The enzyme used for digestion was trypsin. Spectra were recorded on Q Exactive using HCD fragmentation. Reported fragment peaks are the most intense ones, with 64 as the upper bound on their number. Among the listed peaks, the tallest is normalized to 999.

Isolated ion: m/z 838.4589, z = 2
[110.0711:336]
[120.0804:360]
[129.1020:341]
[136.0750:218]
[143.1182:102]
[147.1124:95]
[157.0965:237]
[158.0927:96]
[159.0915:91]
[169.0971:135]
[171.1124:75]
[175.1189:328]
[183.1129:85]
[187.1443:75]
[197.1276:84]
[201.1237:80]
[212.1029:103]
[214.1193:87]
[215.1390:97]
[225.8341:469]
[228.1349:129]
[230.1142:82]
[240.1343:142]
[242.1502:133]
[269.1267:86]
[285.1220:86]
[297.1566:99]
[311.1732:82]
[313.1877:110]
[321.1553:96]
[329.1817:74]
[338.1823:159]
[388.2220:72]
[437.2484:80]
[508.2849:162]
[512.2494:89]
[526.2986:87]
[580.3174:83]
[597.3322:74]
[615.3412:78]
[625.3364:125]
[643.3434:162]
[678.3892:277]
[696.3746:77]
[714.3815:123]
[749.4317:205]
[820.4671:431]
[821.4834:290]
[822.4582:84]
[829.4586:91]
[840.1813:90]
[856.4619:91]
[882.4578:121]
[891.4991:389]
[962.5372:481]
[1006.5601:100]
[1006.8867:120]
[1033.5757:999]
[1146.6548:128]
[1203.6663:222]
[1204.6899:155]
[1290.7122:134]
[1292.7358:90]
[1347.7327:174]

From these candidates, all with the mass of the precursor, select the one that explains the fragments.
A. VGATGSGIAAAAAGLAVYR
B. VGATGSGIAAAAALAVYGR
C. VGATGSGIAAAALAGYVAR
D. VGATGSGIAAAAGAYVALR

A = VGATGSGIAAAAAGLAVYR. Match counts for b and y ions: 20 for A, 17 for B, 17 for C and 16 for D.

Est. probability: 99%
Peak identities:
129.1020 → a2
136.0750 → Imm-Y
143.1182 → int. GI-CO
157.0965 → b2
158.0927 → y1-NH3
171.1124 → int. GI
175.1189 → y1
212.1029 → int. GAT-H2O
214.1193 → int. AAA
228.1349 → b3
230.1142 → int. GAT
242.1502 → int. GIA
311.1732 → b4-H2O
313.1877 → int. GIAA
321.1553 → y2-NH3
329.1817 → b4
338.1823 → y2
437.2484 → y3
508.2849 → y4
512.2494 → b7-H2O
615.3412 → a8
625.3364 → b8-H2O
643.3434 → b8
678.3892 → y6
696.3746 → b9-H2O
714.3815 → b9
749.4317 → y7
820.4671 → y8
829.4586 → precursor-H2O 2+
856.4619 → b11
891.4991 → y9
962.5372 → y10
1033.5757 → y11
1146.6548 → y12
1203.6663 → y13
1290.7122 → y14
1347.7327 → y15